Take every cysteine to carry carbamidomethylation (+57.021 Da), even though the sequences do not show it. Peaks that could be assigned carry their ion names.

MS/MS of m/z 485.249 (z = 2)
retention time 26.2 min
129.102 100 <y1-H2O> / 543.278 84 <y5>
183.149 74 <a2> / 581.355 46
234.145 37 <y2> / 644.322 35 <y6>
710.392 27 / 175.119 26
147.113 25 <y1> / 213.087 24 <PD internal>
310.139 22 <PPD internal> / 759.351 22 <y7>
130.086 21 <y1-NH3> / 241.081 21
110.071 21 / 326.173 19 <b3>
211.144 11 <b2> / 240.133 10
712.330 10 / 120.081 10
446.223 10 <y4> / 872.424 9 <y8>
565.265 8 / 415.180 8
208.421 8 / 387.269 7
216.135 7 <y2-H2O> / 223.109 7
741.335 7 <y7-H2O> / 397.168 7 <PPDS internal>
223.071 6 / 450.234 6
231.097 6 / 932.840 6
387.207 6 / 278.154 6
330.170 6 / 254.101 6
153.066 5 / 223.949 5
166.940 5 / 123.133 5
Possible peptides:
1. PLDTPPDSK, firm
Mods: none | Calculated mass: 968.4815 Da | Intensity explained: 65% | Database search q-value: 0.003 | Neutral mass: 968.483 Da | Order not fixed by the main ion series: P6-D7

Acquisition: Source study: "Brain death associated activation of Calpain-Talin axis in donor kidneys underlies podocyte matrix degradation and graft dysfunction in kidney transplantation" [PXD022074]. In terms of species, the sample is from Homo sapiens. Sample details: run type: fraction series; material: kidney cortex biopsy, pooled; fraction: gel slice 11. Proteolysis was carried out with trypsin. Acquisition was done on Q Exactive HF.